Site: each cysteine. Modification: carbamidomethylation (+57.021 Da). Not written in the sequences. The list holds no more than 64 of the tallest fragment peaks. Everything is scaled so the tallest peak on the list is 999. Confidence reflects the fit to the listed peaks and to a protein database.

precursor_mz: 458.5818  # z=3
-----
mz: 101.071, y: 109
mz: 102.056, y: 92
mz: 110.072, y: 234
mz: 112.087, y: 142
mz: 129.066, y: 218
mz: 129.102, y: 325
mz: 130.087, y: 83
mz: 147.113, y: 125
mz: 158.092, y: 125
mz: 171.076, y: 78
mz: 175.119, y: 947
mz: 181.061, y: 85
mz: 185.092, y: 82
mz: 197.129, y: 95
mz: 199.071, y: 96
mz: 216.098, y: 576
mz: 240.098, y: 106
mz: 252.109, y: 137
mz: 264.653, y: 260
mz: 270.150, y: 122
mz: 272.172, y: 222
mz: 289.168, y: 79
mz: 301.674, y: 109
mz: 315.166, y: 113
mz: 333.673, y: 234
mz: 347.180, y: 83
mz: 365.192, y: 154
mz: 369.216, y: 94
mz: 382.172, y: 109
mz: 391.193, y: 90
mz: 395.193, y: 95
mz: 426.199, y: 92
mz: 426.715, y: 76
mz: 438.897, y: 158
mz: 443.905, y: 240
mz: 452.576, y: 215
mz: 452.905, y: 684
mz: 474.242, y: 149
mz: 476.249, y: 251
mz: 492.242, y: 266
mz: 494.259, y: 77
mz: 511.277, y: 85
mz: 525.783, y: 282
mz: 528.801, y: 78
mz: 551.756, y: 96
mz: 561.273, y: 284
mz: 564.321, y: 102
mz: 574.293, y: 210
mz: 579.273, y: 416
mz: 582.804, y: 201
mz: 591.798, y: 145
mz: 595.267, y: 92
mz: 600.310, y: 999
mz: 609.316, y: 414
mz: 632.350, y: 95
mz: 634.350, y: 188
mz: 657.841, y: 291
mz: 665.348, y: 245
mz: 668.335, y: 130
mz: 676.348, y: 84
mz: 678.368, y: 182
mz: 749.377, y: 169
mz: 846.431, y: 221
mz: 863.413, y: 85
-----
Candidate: RTNRPGISTTDR (0.99)
PTMs: none | Formula: C54H96N22O20 | Monoisotopic mass: 1372.7171 Da | Precursor error: +4.7 ppm | Share of listed intensity explained: 47% | From protein: Polyadenylate-binding protein 2 (PABPN1, Q86U42) | Taxon: Homo sapiens | Observed mass: 1372.724 Da | Order not fixed by the main ion series: T2-R4, G6-I7, T10-D11
Matched peaks: 112.087 immonium R-NH3 | 158.092 y1-NH3 | 175.119 y1 | 216.098 int(TN) | 264.653 b4^2+ | 391.193 y3 | 452.576 parent-H2O^3+ | 452.905 parent-NH3^3+ | 492.242 y4 | 511.277 b4-NH3 | 579.273 y5 | 591.798 b11-NH3^2+ | 600.310 b11^2+ | 609.316 y11^2+ | 665.348 b6-NH3 | 749.377 y7 | 846.431 y8

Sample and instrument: The sample was taken from Homo sapiens. The protease here was trypsin. The fragments were produced by HCD.